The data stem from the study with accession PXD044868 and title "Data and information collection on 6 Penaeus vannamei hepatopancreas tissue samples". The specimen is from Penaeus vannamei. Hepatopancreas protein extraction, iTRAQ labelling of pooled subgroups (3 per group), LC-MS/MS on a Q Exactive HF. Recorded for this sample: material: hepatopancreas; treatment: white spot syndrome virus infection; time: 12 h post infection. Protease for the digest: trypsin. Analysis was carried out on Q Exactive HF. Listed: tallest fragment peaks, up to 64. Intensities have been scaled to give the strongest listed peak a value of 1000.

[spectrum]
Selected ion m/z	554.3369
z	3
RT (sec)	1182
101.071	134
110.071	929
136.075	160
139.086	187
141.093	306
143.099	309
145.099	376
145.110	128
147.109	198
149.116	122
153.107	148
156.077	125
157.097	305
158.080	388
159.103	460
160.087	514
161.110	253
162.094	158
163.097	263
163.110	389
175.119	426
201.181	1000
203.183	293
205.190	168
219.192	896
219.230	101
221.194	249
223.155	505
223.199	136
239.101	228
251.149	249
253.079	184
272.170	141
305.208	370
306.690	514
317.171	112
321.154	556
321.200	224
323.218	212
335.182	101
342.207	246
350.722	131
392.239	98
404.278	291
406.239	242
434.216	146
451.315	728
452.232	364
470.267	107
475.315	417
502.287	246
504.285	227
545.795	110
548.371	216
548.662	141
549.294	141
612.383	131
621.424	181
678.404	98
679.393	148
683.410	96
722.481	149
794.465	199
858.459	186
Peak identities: 451.315 -> y1 +K[+304.2054], 621.424 -> y3 +GI, 404.278 -> b1 +[+304.2054]-V, 475.315 -> b2 +A, 612.383 -> b3 +H, 306.690 -> b3^2+, 683.410 -> b4 +A, 342.207 -> b4^2+, 406.239 -> b5^2+ +Q, 470.267 -> b6^2+ +Q, 549.294 -> b8^2+ +TG, 548.662 -> parent-17^3+, 101.071 -> Q immonium, 110.071 -> H immonium, 305.208 -> tag ion
Top candidate: [+304.2054]-VAHAQQTGIK[+304.2054] (99%)
Mods: an iTRAQ 8-plex tag on the N-terminus and an iTRAQ 8-plex tag on K10; Monoisotopic mass: 1659.9882 Da; Intensity explained: 27%; Bond coverage: 9 of 9; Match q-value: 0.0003; Stretches of unproven order: none